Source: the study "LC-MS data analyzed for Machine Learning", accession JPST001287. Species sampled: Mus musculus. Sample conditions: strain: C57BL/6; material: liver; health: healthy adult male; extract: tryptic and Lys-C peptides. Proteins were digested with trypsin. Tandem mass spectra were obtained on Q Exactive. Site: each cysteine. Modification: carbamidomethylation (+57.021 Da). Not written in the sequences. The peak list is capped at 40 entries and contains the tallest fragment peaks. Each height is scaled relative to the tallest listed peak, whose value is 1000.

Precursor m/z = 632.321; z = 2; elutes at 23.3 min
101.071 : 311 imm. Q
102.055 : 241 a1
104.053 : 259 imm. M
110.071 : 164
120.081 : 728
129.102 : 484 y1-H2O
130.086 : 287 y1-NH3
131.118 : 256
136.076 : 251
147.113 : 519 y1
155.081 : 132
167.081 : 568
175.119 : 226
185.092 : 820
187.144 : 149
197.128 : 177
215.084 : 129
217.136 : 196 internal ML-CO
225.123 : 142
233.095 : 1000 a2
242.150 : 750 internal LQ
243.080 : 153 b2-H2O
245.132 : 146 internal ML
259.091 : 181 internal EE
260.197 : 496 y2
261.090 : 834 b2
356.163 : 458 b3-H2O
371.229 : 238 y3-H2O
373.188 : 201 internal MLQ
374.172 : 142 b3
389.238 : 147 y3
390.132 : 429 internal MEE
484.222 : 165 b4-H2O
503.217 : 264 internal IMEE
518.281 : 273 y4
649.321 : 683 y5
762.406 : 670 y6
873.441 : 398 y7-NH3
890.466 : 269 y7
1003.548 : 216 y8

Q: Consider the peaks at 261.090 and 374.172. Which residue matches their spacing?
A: Observed 113.082, residue mass 113.084, matched to leucine or isoleucine (L/I).

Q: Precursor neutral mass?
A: From (m/z − 1.00728) × 2 we get 1262.627 Da.

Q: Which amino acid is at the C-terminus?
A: K, lysine.

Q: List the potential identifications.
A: EMLQIMEEIK
Chance of being right: 99%